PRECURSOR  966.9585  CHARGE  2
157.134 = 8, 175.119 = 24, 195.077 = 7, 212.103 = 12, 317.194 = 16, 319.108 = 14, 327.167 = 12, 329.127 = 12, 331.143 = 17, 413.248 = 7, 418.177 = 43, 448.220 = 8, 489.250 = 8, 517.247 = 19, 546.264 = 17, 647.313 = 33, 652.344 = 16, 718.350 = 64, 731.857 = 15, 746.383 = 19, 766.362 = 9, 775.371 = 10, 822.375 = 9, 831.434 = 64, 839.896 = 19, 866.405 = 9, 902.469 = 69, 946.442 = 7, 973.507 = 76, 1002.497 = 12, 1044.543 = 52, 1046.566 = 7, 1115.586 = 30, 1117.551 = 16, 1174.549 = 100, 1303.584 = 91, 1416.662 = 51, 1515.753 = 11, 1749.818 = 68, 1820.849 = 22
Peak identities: 175.119: y1 +R, 317.194: y3 +AA, 546.264: y5 +ND, 746.383: y7 +TV, 1002.497: y9 +QQ, 1174.549: y11 +GD, 1303.584: y12 +E, 1416.662: y13 +I, 1515.753: y14 +V, 418.177: b4, 517.247: b5 +V, 329.127: b3-H2O, 489.250: a5, 319.108: internal SC[+57.0215]A, 331.143: internal C[+57.0215]AV
Interpretation: VSC[+57.0215]AVIEGDQQTVNDAAR - very high
PTMs: carbamidomethylation on C3
Monoisotopic mass: 1931.9007 Da
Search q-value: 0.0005
Neutral mass: 1931.902 Da
Order taken from the database: V1-A4, G8-D9, T12-V13, N14-D15

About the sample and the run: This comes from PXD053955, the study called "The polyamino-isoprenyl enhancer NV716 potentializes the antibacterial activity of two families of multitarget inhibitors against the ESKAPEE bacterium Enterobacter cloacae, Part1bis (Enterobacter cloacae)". The sample comes from Enterobacter cloacae. The peptides come from proteins digested with trypsin. Note that the instrument was Q Exactive Plus. Fragments with a clear isotope pattern were recalculated as singly charged ions.